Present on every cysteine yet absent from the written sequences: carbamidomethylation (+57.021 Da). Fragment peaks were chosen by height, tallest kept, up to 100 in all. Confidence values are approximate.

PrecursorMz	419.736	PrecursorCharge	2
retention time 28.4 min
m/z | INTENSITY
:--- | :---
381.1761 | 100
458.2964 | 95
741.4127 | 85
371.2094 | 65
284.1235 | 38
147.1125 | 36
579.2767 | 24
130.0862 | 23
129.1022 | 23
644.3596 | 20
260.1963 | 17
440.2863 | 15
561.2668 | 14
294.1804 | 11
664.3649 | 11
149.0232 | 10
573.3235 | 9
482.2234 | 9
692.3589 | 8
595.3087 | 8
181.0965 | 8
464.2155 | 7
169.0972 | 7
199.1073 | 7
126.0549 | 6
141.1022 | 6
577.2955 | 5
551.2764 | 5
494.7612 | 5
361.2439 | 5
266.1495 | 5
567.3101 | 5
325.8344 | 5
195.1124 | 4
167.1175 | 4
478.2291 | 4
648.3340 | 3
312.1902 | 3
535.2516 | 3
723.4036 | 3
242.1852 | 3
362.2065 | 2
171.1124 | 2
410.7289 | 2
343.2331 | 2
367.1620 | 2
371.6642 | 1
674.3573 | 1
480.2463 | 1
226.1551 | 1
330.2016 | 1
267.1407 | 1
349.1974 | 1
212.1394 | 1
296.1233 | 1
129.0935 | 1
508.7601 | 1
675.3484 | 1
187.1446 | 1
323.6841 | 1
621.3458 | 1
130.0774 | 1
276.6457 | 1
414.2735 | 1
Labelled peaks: 147.1125 is y1 +K | 260.1963 is y2 +I | 361.2439 is y3 +T | 458.2964 is y4 +P | 573.3235 is y5 +D | 644.3596 is y6 +A | 741.4127 is y7 +P | 371.2094 is y7^2 | 195.1124 is b2 +PP | 266.1495 is b3 +A | 381.1761 is b4 +D | 478.2291 is b5 +P | 579.2767 is b6 +T | 692.3589 is b7 +I | 129.1022 is y1-18 | 130.0862 is y1-17 | 242.1852 is y2-18 | 343.2331 is y3-18 | 440.2863 is y4-18 | 723.4036 is y7-18 | 362.2065 is y7-18^2 | 561.2668 is b6-18 | 167.1175 is a2 | 664.3649 is a7 | 410.7289 is p-18^2 | 141.1022 is int. PA-28 | 169.0972 is int. PA | 171.1124 is int. PT-28 | 181.0965 is int. PT-18 | 199.1073 is int. PT | 284.1235 is int. PAD | 294.1804 is int. PTI-18 | 312.1902 is int. PTI | 482.2234 is int. PADPT | 595.3087 is int. PADPTI
Proposed sequence: PPADPTIK (0.99)
Modified residues: none
Theoretical neutral mass: 837.4596 Da
Matched intensity: 90%
Source protein: Glutathione S-transferase theta-1 (GSTT1, P30711)
Organism: Homo sapiens

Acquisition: Source organism: Homo sapiens. How were the ions fragmented? By HCD.